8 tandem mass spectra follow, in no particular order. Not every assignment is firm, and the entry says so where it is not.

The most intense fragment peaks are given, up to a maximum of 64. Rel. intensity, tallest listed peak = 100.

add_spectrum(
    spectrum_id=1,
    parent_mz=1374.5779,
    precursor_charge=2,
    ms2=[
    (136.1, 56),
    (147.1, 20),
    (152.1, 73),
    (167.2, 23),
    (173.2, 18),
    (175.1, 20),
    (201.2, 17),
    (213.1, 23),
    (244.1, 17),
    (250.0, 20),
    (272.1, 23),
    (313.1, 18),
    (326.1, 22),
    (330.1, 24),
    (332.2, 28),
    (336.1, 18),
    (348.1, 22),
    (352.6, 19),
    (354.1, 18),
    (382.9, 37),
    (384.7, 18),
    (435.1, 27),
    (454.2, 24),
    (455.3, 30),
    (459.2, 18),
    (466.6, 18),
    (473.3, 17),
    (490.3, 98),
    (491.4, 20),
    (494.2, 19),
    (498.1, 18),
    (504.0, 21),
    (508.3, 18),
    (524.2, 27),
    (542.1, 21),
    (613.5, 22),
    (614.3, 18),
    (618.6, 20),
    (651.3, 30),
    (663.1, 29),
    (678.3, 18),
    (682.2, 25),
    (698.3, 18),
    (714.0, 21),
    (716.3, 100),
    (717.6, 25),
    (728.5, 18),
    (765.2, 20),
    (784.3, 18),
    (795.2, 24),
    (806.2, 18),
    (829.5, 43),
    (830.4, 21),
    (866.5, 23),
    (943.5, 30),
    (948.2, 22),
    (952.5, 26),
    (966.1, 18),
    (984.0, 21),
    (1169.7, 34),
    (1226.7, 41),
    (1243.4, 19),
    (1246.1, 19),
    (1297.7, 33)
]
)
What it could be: none found
Measured neutral mass: 2747.141 Da

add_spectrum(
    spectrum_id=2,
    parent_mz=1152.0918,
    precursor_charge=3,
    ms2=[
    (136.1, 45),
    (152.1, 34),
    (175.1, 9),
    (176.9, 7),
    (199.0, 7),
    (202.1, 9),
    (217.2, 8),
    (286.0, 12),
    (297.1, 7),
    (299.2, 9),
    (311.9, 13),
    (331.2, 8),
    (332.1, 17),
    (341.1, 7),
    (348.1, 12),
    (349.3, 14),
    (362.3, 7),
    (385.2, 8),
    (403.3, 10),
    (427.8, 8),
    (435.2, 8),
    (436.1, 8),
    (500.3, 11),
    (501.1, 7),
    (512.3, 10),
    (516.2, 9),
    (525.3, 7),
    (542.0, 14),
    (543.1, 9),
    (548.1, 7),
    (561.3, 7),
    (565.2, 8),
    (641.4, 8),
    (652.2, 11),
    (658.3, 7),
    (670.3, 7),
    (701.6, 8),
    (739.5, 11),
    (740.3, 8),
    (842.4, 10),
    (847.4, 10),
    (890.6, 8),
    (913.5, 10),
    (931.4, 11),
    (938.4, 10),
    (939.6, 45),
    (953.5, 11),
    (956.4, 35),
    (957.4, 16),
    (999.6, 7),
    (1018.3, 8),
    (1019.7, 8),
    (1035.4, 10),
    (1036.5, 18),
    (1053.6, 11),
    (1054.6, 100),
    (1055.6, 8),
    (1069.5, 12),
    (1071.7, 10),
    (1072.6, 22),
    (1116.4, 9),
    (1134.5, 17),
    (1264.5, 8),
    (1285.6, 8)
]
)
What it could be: none found
Measured neutral mass: 3453.254 Da

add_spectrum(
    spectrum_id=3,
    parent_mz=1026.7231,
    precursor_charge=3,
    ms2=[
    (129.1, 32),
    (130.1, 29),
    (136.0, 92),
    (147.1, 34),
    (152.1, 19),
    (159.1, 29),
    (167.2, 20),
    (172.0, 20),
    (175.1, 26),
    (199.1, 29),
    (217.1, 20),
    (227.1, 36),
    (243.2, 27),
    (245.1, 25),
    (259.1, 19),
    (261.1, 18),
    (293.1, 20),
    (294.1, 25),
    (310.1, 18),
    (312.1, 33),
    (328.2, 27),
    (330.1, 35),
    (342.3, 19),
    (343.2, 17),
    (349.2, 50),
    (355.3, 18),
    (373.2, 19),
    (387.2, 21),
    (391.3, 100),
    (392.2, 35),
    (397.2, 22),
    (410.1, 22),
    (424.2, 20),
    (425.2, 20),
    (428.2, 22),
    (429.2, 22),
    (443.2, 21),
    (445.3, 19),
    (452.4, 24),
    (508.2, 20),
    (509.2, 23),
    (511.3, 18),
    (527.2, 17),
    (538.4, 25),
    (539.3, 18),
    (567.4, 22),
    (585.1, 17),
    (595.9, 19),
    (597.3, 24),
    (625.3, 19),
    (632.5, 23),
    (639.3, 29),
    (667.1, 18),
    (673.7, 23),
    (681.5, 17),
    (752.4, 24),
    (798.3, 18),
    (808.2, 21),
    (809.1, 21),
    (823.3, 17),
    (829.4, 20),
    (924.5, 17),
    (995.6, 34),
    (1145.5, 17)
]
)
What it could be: not identified
Measured neutral mass: 3077.147 Da

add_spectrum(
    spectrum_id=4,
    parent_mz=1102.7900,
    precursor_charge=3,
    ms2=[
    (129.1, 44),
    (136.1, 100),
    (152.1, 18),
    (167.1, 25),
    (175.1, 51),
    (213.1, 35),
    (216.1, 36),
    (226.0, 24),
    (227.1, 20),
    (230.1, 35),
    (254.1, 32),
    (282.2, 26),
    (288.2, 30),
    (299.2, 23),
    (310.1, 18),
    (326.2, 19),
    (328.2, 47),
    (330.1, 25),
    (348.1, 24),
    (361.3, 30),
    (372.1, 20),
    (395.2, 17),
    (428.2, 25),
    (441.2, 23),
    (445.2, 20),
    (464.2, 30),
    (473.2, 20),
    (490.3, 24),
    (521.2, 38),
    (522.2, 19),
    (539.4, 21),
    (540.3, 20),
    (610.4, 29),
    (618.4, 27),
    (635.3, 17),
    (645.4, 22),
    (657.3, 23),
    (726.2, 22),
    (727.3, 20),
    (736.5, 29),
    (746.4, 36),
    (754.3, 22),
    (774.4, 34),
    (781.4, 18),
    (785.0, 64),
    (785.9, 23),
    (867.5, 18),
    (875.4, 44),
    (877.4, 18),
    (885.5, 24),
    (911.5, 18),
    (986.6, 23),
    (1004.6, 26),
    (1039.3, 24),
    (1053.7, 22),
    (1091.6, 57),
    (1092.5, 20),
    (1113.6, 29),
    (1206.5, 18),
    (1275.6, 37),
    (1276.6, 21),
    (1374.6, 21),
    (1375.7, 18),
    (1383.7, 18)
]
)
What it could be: no confident match
Measured neutral mass: 3305.348 Da

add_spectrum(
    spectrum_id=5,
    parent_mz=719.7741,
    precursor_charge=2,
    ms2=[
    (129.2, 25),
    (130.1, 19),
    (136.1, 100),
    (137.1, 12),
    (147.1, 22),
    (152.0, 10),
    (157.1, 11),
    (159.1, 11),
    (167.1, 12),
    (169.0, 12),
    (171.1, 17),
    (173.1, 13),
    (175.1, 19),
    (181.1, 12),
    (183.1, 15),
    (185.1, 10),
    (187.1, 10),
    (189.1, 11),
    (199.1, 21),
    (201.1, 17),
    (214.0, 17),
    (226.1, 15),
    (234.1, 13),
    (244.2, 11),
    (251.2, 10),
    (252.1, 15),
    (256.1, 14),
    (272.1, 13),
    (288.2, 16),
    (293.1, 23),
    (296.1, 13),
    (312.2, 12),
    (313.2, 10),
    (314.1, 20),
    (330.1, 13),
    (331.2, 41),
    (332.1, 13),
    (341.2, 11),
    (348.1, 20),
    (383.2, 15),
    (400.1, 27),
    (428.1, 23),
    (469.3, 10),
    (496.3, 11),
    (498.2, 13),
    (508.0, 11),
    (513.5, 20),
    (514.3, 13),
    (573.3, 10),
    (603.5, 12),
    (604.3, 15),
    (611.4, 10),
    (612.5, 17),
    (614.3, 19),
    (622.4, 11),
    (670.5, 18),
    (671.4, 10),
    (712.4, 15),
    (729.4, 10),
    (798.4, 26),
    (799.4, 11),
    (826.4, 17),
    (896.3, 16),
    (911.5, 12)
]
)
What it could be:
1. ESDLS[Phospho]DTLS[Phospho]PSK (0.90)
2. ES[Phospho]DLSDTLS[Phospho]PSK (0.05)
Positional isomers that this scan does not fully resolve.
Theoretical neutral mass: 1437.5314 Da
Error: +1.6 ppm
Source protein: Sarcolemmal membrane-associated protein (Slmap, Q3URD3)
Residues: 461-472
Measured neutral mass: 1437.534 Da
Identified fragments (top candidate):
| m/z | ion |
|---|---|
| 147.1 | y1 |
| 234.1 | y2 |
| 331.2 | y3 |
| 498.2 | y4 |
| 611.4 | y5 |
| 712.4 | y6 |
| 129.2 | y1-H2O |
| 400.1 | y4-H3PO4 |
| 614.3 | y6-H3PO4 |
| 729.4 | y7-H3PO4 |
| 896.3 | y8-H3PO4 |
| 199.1 | b2-H2O |
| 189.1 | a2 |
| 314.1 | b3-H2O or y3-NH3 |

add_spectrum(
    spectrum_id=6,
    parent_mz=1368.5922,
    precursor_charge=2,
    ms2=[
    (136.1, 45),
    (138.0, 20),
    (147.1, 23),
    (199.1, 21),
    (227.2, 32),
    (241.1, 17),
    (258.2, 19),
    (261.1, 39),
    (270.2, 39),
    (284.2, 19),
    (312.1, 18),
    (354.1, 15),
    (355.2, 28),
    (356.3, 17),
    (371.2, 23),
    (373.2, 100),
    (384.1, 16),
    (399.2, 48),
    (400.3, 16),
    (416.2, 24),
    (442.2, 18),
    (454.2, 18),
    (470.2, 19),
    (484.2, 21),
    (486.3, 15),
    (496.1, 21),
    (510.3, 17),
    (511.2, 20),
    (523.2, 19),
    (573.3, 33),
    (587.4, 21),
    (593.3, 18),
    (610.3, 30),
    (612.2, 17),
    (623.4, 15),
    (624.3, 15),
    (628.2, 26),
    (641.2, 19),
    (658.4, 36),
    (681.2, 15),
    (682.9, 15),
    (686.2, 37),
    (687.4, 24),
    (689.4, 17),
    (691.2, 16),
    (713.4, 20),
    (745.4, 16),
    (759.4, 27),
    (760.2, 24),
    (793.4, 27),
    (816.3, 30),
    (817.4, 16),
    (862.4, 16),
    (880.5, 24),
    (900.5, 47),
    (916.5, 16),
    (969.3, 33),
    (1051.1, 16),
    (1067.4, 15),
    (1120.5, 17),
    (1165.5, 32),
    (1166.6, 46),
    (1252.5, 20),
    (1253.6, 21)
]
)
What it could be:
1. GGDPGDEMGVLEVESPVS[Phospho]PDDSLPEK isolated at M+1 (0.95)
Theoretical neutral mass: 2734.1569 Da
Source protein: TBC1 domain family member 4 (Tbc1d4, Q8BYJ6)
Residues: 244-269
Measured neutral mass: 2735.170 Da (M+1 peak)
Identified fragments:
| m/z | ion |
|---|---|
| 147.1 | y1 |
| 373.2 | y3 |
| 486.3 | y4 |
| 573.3 | y5 |
| 900.5 | y8 |
| 1067.4 | y9 |
| 1166.6 | y10 |
| 1253.6 | y23²⁺ |
| 384.1 | b5 |
| 628.2 | b7 |
| 759.4 | b8 |
| 816.3 | b9 |
| 258.2 | y2-H2O |
| 1165.5 | y11-H3PO4 |
| 610.3 | b7-H2O |
| 817.4 | b9 13C |

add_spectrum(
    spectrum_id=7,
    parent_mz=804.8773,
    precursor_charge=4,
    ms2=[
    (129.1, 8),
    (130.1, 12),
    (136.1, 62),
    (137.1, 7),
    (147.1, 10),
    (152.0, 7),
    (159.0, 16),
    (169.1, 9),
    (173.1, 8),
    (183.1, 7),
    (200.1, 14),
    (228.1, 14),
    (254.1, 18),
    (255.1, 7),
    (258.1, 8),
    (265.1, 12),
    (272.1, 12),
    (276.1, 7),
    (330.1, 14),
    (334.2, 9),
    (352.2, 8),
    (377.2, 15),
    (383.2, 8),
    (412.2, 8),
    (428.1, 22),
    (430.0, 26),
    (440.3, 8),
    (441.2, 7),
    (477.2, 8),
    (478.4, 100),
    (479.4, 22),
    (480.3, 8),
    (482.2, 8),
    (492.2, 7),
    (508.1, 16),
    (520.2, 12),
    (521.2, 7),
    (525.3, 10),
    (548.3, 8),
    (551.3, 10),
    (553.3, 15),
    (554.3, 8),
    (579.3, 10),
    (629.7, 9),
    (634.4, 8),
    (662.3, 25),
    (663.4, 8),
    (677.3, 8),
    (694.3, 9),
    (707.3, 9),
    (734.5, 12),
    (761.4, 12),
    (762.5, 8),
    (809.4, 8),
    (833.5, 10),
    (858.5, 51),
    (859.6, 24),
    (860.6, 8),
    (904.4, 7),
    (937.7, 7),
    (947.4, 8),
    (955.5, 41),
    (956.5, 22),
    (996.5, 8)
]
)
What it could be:
1. S[Phospho]PSWISASMTEPLEHAEGVATPPVGEVTEK (0.55)
2. SPSWISASMTEPLEHAEGVAT[Phospho]PPVGEVTEK (0.10)
3. SPSWISASMT[Phospho]EPLEHAEGVATPPVGEVTEK (0.10)
4. SPSWISAS[Phospho]MTEPLEHAEGVATPPVGEVTEK (0.10)
Positional isomers that this scan does not fully resolve.
Source protein: A-kinase anchor protein 12 (Akap12, Q9WTQ5)
Residues: 890-919
Measured neutral mass: 3215.480 Da
Identified fragments (top candidate):
| m/z | ion |
|---|---|
| 147.1 | y1 |
| 276.1 | y2 |
| 377.2 | y3 |
| 662.3 | y6 |
| 761.4 | y7 |
| 858.5 | y8 |
| 955.5 | y9 |
| 478.4 | y9²⁺ |
| 265.1 | b2 |
| 352.2 | b3 |
| 809.4 | b7 |
| 129.1 | y1-H2O |
| 130.1 | y1-NH3 |
| 258.1 | y2-H2O |
| 254.1 | b3-H3PO4 |
| 334.2 | b3-H2O |
| 440.3 | b4-H3PO4 |
| 553.3 | b5-H3PO4 |
| 996.5 | b19-H3PO4²⁺ |
| 159.0 | W immonium |
| 663.4 | y6 13C |
| 859.6 | y8 13C |
| 956.5 | y9 13C |

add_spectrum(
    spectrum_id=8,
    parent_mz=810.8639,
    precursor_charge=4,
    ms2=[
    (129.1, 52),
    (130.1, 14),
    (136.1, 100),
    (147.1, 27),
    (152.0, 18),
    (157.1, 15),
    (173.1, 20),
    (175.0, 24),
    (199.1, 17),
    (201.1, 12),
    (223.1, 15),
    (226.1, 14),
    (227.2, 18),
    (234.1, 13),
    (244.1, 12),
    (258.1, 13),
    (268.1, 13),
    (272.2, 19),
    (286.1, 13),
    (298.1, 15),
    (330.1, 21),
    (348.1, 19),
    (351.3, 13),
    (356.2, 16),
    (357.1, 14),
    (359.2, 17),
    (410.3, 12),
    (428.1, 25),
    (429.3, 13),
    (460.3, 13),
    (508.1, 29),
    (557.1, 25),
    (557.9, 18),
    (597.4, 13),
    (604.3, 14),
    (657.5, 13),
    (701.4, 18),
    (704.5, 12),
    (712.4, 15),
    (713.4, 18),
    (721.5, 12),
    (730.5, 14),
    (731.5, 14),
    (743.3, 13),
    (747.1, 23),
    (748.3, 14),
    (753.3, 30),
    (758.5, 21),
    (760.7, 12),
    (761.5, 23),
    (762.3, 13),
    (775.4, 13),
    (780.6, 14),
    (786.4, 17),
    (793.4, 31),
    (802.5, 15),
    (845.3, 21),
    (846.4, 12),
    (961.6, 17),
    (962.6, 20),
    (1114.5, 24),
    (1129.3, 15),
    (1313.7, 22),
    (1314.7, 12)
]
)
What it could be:
1. ES[Phospho]SATSSQRSS[Phospho]PYGTLKPEEISGPGLAESK (0.15)
2. ESSATSS[Phospho]QRSS[Phospho]PYGTLKPEEISGPGLAESK (0.10)
3. ESSATS[Phospho]SQRSS[Phospho]PYGTLKPEEISGPGLAESK (0.10)
4. ESS[Phospho]ATSSQRSS[Phospho]PYGTLKPEEISGPGLAESK (0.10)
Positional isomers that this scan does not fully resolve.
Measured neutral mass: 3239.426 Da
Identified fragments (top candidate):
| m/z | ion |
|---|---|
| 147.1 | y1 |
| 234.1 | y2 |
| 604.3 | y6 |
| 701.4 | y7 |
| 351.3 | y7²⁺ |
| 758.5 | y8 |
| 845.3 | y9 |
| 1313.7 | y13 |
| 657.5 | y13²⁺ |
| 721.5 | y14²⁺ |
| 793.4 | b14²⁺ |
| 129.1 | y1-H2O |
| 199.1 | b2-H3PO4 |
| 286.1 | b3-H3PO4 |
| 356.2 | a3 |
| 786.4 | p-H3PO4⁴⁺ |
| 136.1 | Y immonium |
| 846.4 | y9 13C |
| 1314.7 | y13 13C |

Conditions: Organism of origin: Mus musculus. MS used: Orbitrap Fusion Lumos. Fragment m/z values are accurate only to about 0.5.